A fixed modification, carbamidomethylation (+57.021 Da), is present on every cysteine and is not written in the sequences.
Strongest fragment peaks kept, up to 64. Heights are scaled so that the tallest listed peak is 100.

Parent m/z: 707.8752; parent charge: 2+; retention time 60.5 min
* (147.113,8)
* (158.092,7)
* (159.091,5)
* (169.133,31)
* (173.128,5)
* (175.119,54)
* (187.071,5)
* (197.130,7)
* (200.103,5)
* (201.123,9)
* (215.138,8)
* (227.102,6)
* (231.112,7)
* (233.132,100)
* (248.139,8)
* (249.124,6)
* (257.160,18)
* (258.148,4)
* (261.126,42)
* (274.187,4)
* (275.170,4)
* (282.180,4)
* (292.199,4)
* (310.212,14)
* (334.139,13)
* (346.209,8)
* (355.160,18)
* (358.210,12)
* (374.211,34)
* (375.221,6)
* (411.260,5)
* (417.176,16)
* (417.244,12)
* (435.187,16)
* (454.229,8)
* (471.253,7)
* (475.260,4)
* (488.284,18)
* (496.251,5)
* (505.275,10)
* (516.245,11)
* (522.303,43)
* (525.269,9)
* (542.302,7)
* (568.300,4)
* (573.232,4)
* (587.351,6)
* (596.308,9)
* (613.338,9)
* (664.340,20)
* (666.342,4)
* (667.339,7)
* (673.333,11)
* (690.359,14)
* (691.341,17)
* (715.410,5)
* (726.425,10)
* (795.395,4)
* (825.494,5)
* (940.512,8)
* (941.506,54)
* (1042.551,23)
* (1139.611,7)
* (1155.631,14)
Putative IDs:
1) QFAQDVIAPQAAR | 99%
Monoisotopic mass: 1413.7365 Da
Precursor mass error: -0.4 ppm
Explained intensity: 16%
Bond coverage: 7 of 12
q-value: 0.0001
Source protein: 3-sulfinopropanoyl-CoA desulfinase (Rmet_0108, Q1LS82)
Location: 16-28
Species: Cupriavidus metallidurans
Identified fragments:
175.119  y1
726.425  y7
596.308  y6-NH3
525.269  y5-NH3
613.338  y6
940.512  y9
248.139  a2
542.302  y5
1139.611  y11
158.092  y1-NH3
825.494  y8
573.232  b5-NH3
Another precursor seems to contribute: M[+15.9949]ILTPEQVAAAQK (2+), giving y1 147.113, b2 261.126, y2 275.170, y3 346.209, b3 374.211, y4 417.244, y5 488.284, y6 587.351, y7 715.410, y9 941.506, y10 1042.551, y11 1155.631

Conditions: The analysed material came from Cupriavidus metallidurans CH34. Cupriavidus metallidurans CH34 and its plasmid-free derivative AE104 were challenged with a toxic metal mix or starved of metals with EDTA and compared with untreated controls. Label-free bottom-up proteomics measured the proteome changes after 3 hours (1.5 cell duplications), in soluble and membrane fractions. Sample details: medium: Tris-buffered mineral salt medium with sodium gluconate. Enzyme: trypsin. Precursors were fragmented using HCD; instrument: Orbitrap Exploris 480.